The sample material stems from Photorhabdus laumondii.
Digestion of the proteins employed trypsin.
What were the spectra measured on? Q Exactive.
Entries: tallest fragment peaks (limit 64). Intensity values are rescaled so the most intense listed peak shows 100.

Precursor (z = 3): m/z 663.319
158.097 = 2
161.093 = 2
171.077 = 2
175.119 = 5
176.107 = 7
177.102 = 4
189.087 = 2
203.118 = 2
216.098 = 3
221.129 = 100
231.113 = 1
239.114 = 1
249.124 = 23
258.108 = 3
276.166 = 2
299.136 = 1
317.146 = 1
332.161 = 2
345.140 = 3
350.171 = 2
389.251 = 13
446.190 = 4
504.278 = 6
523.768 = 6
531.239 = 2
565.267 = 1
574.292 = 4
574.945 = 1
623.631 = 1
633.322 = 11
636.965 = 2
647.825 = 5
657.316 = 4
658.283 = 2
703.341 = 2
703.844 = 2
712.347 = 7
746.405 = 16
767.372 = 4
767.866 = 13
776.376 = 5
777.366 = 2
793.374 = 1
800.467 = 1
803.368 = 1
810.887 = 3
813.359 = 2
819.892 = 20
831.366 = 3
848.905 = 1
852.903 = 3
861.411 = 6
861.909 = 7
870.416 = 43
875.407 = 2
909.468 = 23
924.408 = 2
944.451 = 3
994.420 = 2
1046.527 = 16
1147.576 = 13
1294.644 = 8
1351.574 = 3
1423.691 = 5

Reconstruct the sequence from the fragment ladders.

Precursor at m/z 663.319 and 3+, hence neutral mass 1986.935 Da.

y series | from C-terminus | start H2O + H+ (19.018):
y1 175.119: +156.101 = R
y2 276.166: +101.047 = T
y3 389.251: +113.085 = L/I
y4 504.278: +115.027 = D
y5 633.322: +129.044 = E
y6 746.405: +113.083 = L/I
y7 909.468: +163.063 = Y
y8 1046.527: +137.059 = H
y9 1147.576: +101.049 = T
y10 1294.644: +147.068 = F
y11 1423.691: +129.047 = E
Final y -> MH+: 564.25 = residues left unassigned

The b series is read from the N-terminus and starts from a proton (1.007):
b2 249.124: +248.117 = possibly F + T
b3 350.171: +101.047 = T
b5 565.267: +215.096 = possibly N + T, or Q + S

The steps fix [gap 248.117]T[gap 215.096]EFTHYLEDLTR, where a mass stands for residues that they leave open. L is written for L/I.

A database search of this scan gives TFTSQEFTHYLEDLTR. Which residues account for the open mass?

TF accounts for the 248.117 gap (calc. 248.116).
SQ accounts for the 215.096 gap (calc. 215.091).
Total: 1986.932 Da calculated, 1986.935 Da from the precursor.

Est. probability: 0.99
Annotated peaks: 221.129 is a2; 870.416 is y14++; 249.124 is b2; 909.468 is y7; 819.892 is y13++; 746.405 is y6; 1046.527 is y8; 389.251 is y3; 767.866 is y12-NH3++; 1147.576 is y9; 633.322 is y5; 1294.644 is y10; 861.909 is y14-NH3++; 712.347 is y11++; 861.411 is y14-H2O++; 523.768 is y8++; 504.278 is y4; 647.825 is y10++; 175.119 is y1; 776.376 is y12++; 1423.691 is y11; 767.372 is y12-H2O++; 574.292 is y9++; 446.190 is internal TSQE; 657.316 is prec-H2O+++; 345.140 is internal SQE; 216.098 is internal SQ; 810.887 is y13-H2O++; 258.108 is internal QE; 703.844 is y11-H2O++ iso1; 350.171 is b3; 703.341 is y11-H2O++; 171.077 is internal TS-H2O; 276.166 is y2; 161.093 is internal TS-CO; 189.087 is internal TS; 332.161 is b3-H2O; 924.408 is b8-H2O; 531.239 is b9-H2O++; 299.136 is internal TSQ-H2O; 231.113 is b2-H2O; 239.114 is internal TH; 317.146 is internal TSQ; 565.267 is b5